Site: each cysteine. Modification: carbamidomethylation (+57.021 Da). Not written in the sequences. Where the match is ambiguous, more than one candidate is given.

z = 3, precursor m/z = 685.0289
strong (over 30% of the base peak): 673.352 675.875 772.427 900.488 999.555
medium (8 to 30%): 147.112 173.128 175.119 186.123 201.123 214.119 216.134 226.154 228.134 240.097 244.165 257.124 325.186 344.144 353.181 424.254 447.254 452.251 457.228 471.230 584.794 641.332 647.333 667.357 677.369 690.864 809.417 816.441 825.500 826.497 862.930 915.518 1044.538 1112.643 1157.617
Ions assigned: [(673.352, "y6"), (675.875, "y12^2"), (999.555, "y9"), (772.427, "y7"), (1112.643, "y10"), (147.112, "y1"), (201.123, "b2"), (584.794, "b10^2"), (214.119, "internal NV"), (641.332, "b11^2"), (424.254, "internal NLVP"), (471.230, "b8^2"), (228.134, "internal LN"), (186.123, "internal NV-CO"), (647.333, "y17^3"), (862.930, "y15^2"), (173.128, "a2"), (447.254, "y4"), (690.864, "b12^2"), (667.357, "y12-NH3^2"), (216.134, "internal SK")]
Best match: LSKDCVTHLNLVPESNVK
Posterior probability: 99%
Calculated mass: 2052.0674 Da; Error: -1.2 ppm; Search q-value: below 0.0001; Residues the ladder does not order: D4-V6, T7-H8, P13-E14, S15-V17

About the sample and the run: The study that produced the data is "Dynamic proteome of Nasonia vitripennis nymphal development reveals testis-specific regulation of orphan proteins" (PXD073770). The sample was taken from Nasonia vitripennis. Proteolysis: trypsin. Instrument: Q Exactive HF.